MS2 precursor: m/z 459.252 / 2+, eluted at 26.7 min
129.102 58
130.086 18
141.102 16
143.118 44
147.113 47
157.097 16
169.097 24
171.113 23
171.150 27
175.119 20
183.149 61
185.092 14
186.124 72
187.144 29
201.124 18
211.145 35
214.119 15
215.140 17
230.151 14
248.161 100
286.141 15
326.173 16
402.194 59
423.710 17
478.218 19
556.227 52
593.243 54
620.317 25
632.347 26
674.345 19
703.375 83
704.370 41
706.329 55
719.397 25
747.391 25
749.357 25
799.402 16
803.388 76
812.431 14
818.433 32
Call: VADLEAATK 0.98
Chemical formula: C39H68N10O15; Bonds covered: 5 of 8; Residues whose order the peaks leave open: L4-A7
Explained peaks:
mz,ion
147.11,y1
248.16,y2
747.39,y7
818.43,y8
171.11,b2
286.14,b3
129.10,y1-18
130.09,y1-17
230.15,y2-18
143.12,a2

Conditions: Enzymatic digestion was performed using trypsin. The spectra were recorded on Orbitrap Fusion Lumos.